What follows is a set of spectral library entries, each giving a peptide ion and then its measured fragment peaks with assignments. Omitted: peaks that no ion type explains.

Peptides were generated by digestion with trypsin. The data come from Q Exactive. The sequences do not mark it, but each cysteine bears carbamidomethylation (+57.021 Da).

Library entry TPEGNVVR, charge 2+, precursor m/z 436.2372
• 102.056 / 5 <E immonium>
• 112.087 / 3 <R-NH3 immonium>
• 158.092 / 11 <y1-NH3>
• 171.113 / 15 <a2>
• 175.119 / 32 <y1>
• 199.108 / 27 <b2>
• 227.102 / 11 <internal-PE>
• 271.142 / 3 <internal-GNV>
• 274.187 / 4 <y2>
• 301.112 / 4 <internal-EGN>
• 373.254 / 3 <y3>
• 385.713 / 4 <y7++>
• 544.323 / 68 <y5>
• 655.350 / 6 <y6-H2O>
• 673.365 / 100 <y6>
• 770.418 / 6 <y7>
Posterior probability: 99%

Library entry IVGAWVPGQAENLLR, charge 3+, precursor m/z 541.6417
• 101.070 / 21 <Q immonium>
• 102.056 / 14 <E immonium>
• 112.088 / 3 <R-NH3 immonium>
• 127.087 / 12 <internal-PG-CO>
• 129.066 / 3 <internal-GA>
• 129.103 / 17 <internal-VG-CO>
• 155.082 / 24 <internal-PG>
• 157.098 / 6 <internal-VG>
• 159.092 / 100 <W immonium>
• 173.093 / 9 <internal-AE-CO>
• 175.119 / 42 <y1>
• 183.077 / 2 <internal-AE-H2O>
• 185.165 / 47 <a2>
• 186.088 / 3 <internal-GQ>
• 197.130 / 3 <internal-VP>
• 199.181 / 2 <internal-LL-CO>
• 200.140 / 6 <internal-NL-CO>
• 201.088 / 8 <internal-AE>
• 213.160 / 18 <b2>
• 226.082 / 2 <internal-EN-H2O>
• 227.177 / 2 <internal-LL>
• 228.134 / 11 <internal-NL>
• 244.093 / 4 <internal-EN>
• 258.123 / 8 <internal-AW>
• 258.160 / 9 <internal-WV-CO>
• 270.182 / 19 <b3>
• 271.177 / 8 <y2-NH3>
• 283.141 / 26 <internal-PGQ>
• 286.154 / 3 <internal-WV>
• 288.205 / 22 <y2>
• 313.224 / 4 <a4>
• 315.148 / 41 <internal-GAW>
• 341.219 / 10 <b4>
• 354.178 / 7 <internal-PGQA>
• 401.289 / 7 <y3>
• 414.214 / 28 <internal-VGAW>
• 498.307 / 4 <y4-NH3>
• 515.333 / 32 <y4>
• 527.298 / 9 <b5>
• 626.364 / 10 <b6>
• 644.374 / 29 <y5>
• 715.411 / 54 <y6>
• 826.449 / 7 <y7-NH3>
• 843.465 / 12 <y7>
• 883.465 / 19 <y8-NH3>
• 900.491 / 70 <y8>
• 980.518 / 8 <y9-NH3>
• 997.542 / 98 <y9>
Posterior probability: 99%

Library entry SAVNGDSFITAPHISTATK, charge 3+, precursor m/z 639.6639
• 110.072 / 24 <H immonium>
• 116.071 / 5 <y2-NH3++>
• 120.082 / 77 <F immonium>
• 129.103 / 37 <y1-H2O>
• 130.087 / 20 <y1-NH3>
• 141.066 / 5 <b2-H2O>
• 147.113 / 24 <y1>
• 159.077 / 63 <b2>
• 169.098 / 8 <internal-AP>
• 197.129 / 11 <internal-IT-H2O>
• 215.139 / 7 <internal-IT>
• 230.151 / 5 <a3>
• 235.121 / 31 <internal-PH>
• 240.135 / 14 <b3-H2O>
• 242.078 / 5 <internal-GDS-H2O>
• 248.161 / 13 <y2>
• 251.150 / 3 <internal-HI>
• 258.145 / 11 <b3>
• 260.089 / 10 <internal-GDS>
• 287.099 / 9 <internal-NGD>
• 306.158 / 4 <internal-APH>
• 319.197 / 3 <y3>
• 348.201 / 8 <internal-PHI>
• 374.132 / 4 <internal-NGDS>
• 407.204 / 8 <internal-TAPH>
• 419.241 / 3 <internal-APHI>
• 420.246 / 6 <y4>
• 507.279 / 31 <y5>
• 607.319 / 11 <internal-PHISTA>
• 620.362 / 17 <y6>
• 757.423 / 19 <y7>
• 836.469 / 5 <y8-H2O>
• 854.475 / 100 <y8>
• 925.514 / 14 <y9>
• 1008.555 / 3 <y10-H2O>
• 1026.562 / 58 <y10>
• 1139.637 / 14 <y11>
Posterior probability: 99%

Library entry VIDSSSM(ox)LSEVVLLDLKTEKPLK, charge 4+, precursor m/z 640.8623
• 102.056 / 15 <E immonium>
• 129.103 / 80 <y1-H2O>
• 130.087 / 14 <y1-NH3>
• 147.113 / 17 <y1>
• 185.165 / 100 <a2>
• 213.161 / 40 <b2>
• 242.186 / 7 <y2-H2O>
• 260.196 / 9 <y2>
• 312.157 / 5 <internal-LSE-H2O>
• 312.229 / 3 <internal-VVL>
• 316.152 / 23 <internal-IDS>
• 328.188 / 19 <b3>
• 330.165 / 3 <internal-LSE>
• 339.241 / 3 <y3-H2O>
• 342.203 / 16 <internal-LLD>
• 357.251 / 34 <y3>
• 415.221 / 16 <b4>
• 429.232 / 4 <internal-LSEV>
• 441.272 / 8 <internal-EVVL>
• 485.343 / 9 <y4>
• 487.285 / 6 <internal-KTEK>
• 536.327 / 5 <y9++>
• 571.275 / 5 <b6-H2O>
• 589.282 / 3 <b6>
• 697.430 / 6 <y6-H2O>
• 715.443 / 24 <y6>
• 843.530 / 9 <y7>
• 856.514 / 16 <y15++>
• 956.615 / 22 <y8>
• 1071.633 / 26 <y9>
• 1073.624 / 3 <y19++>
• 1184.728 / 23 <y10>
• 1297.802 / 50 <y11>
• 1396.861 / 32 <y12>
Posterior probability: 99%

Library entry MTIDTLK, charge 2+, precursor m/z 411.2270
• 104.053 / 100 <M immonium>
• 129.103 / 42 <y1-H2O>
• 130.087 / 33 <y1-NH3>
• 147.113 / 45 <y1>
• 187.144 / 57 <internal-TI-CO>
• 197.129 / 28 <internal-TI-H2O>
• 205.101 / 27 <a2>
• 215.140 / 39 <internal-TI>
• 217.083 / 16 <internal-DT>
• 229.119 / 15 <internal-ID>
• 260.198 / 32 <y2>
• 312.155 / 30 <internal-TID-H2O>
• 330.167 / 39 <internal-TID>
• 361.246 / 18 <y3>
• 476.274 / 42 <y4>
• 589.355 / 34 <y5>
• 690.399 / 53 <y6>
Posterior probability: 99%